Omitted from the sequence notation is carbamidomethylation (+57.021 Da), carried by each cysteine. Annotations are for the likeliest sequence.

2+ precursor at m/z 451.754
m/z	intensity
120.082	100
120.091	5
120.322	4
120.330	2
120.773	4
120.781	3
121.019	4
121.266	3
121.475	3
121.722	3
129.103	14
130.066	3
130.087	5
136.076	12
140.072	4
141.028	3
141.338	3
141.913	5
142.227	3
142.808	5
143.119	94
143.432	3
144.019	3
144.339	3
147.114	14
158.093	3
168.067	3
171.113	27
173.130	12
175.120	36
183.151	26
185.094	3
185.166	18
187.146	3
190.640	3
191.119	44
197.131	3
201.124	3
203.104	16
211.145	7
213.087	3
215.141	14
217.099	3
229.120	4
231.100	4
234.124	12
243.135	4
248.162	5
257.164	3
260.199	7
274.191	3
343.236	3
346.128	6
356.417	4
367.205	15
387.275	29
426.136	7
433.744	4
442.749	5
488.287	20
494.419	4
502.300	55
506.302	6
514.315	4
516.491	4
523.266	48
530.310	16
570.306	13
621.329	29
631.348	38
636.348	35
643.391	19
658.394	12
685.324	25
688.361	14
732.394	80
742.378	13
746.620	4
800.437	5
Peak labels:
* 175.120 = y1+ +R
* 274.191 = y2+ +V
* 387.275 = y3+ +L
* 502.300 = y4+ +D
* 631.348 = y5+ +E
* 732.394 = y6+ +T
* 171.113 = b2+ +GL
* 158.093 = y1-NH3+
* 257.164 = y2-NH3+
* 243.135 = y4-NH3++
* 143.119 = a2+
* 442.749 = p-H2O++
* 346.128 = internal TED
Putative peptide: GLTEDLVR
Estimated confidence: very strong, 99%
Close rivals: none found
Modified residues: none | Formula: C38H67N11O14 | Matched intensity: 35% | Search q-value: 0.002 | Measured neutral mass: 901.493 Da | Residues the ladder does not order: G1-L2

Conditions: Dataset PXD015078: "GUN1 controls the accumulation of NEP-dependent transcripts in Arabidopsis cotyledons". The sample is from Arabidopsis thaliana. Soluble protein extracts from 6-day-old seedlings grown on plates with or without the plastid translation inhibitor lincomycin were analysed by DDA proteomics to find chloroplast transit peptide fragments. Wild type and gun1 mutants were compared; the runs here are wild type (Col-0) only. Sample conditions: strain: Col-0; genotype: wild type; material: seedlings (cotyledons); treatment: lincomycin; time: 6 days after sowing; extract: soluble protein fraction. Protease used: trypsin. Measurements were performed with Q Exactive as the instrument.